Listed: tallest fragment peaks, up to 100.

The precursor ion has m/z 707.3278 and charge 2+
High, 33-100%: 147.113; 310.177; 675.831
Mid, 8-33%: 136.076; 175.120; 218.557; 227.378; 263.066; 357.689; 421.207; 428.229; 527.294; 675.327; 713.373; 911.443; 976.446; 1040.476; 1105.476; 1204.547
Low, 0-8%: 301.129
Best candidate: RAAEVWM(+15.99)DEYK
Conf.: almost certain, 99%
Chemical formula: C62H92N16O20S
Precursor error: +1.1 ppm
Cleavages seen: 5 of 10
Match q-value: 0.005
Neutral mass: 1412.641 Da
Explained peaks: {"136.08": "imm Y", "147.11": "y1", "310.18": "y2", "421.21": "y3-H2O", "428.23": "b4", "527.29": "b5", "675.33": "p-CH4SO++", "713.37": "b6", "911.44": "b8-CH4SO", "1040.48": "b9-CH4SO"}

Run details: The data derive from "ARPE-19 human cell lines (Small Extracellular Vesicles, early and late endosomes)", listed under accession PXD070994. The sample comes from Homo sapiens. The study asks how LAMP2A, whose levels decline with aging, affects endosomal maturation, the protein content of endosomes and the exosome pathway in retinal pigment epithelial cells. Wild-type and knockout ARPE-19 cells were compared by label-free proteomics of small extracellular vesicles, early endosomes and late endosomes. The sample: strain: ARPE-19; material: late endosomes; genotype: wild type. Proteins were cut into peptides with trypsin. Instrument for these spectra: Q Exactive HF.